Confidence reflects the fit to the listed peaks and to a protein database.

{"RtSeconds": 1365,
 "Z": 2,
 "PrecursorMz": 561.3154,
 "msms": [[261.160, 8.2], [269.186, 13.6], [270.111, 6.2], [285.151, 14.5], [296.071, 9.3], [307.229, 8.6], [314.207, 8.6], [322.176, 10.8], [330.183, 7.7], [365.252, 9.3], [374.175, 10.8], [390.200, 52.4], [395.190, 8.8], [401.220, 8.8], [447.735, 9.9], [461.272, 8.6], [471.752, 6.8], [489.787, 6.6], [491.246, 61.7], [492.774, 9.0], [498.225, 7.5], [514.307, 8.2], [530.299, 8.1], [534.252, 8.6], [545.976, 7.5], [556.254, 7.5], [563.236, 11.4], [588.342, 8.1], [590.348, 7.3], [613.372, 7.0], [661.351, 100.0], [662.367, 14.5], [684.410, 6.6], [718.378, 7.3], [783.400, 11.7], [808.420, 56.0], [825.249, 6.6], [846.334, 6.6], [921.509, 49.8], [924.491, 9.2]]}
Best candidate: TVIFVATGEGK
Chance of being right: 0.99
Chemical formula: C51H84N12O16
Calculated mass: 1120.6128 Da
Matched intensity: 58%
Backbone bonds with an ion: 5 of 10
Fragment ions:
390.200,y4
491.246,y5
661.351,y7
808.420,y8
921.509,y9
314.207,b3
461.272,b4
322.176,y7-H2O^2
613.372,b6-H2O
261.160,int. IF

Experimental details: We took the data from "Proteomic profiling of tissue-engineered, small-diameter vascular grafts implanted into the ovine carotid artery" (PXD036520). Organism: Ovis aries. Proteolytic enzyme: trypsin. The spectra were recorded on timsTOF Pro.